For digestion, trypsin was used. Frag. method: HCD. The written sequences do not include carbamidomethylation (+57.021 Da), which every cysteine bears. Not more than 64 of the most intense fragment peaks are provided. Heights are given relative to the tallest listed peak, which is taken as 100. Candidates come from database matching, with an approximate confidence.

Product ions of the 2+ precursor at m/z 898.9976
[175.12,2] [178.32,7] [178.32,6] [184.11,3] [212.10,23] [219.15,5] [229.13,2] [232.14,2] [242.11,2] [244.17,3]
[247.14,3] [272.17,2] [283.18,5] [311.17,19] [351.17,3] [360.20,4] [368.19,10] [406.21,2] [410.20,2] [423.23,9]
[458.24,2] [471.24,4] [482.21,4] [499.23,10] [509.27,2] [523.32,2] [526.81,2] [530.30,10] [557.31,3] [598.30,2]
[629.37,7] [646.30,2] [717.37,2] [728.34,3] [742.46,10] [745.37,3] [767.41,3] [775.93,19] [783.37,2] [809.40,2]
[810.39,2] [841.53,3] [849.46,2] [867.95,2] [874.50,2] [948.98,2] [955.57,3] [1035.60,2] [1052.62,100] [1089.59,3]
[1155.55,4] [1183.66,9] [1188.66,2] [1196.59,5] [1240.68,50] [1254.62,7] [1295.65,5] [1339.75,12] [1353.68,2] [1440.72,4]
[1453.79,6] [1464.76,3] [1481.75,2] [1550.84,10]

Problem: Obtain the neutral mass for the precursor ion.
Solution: 1795.981 Da, from (m/z − 1.00728) × 2.

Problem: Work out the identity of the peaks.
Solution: y1 +R (175.12); y2 +G (232.14); y3 +Q (360.20); y5 +GL (530.30); y6 +V (629.37); y7 +L (742.46); y8 +V (841.53); y9 +N (955.57); y10 +P (1052.62); y10 2+ (526.81); y11 +M (1183.66); y12 +G (1240.68); y13 +V (1339.75); y14 +N (1453.79); y15 +P (1550.84); y15 2+ (775.93); y16 2+ +F (849.46); b2 +VF (247.14); b4 +PN (458.24); b5 +V (557.31); b7 +GM (745.37); y10-NH3 (1035.60); y15-NH3 2+ (767.41); b7-NH3 (728.34); a2 (219.15); a7 (717.37); int. PN-CO (184.11); int. PN (212.10); int. PNV (311.17); int. PNVG (368.19); int. PNVGM (499.23); int. PNVLV (523.32)

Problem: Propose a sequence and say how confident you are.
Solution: VFPNVGMPNVLVGLQGR [99%]

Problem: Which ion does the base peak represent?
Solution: Peak at m/z 1052.62, assigned y10: the last 10 residues (PNVLVGLQGR), charge 1+.

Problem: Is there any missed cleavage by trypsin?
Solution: No site was missed.

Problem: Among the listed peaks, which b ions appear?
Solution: b2, b4, b5 and b7.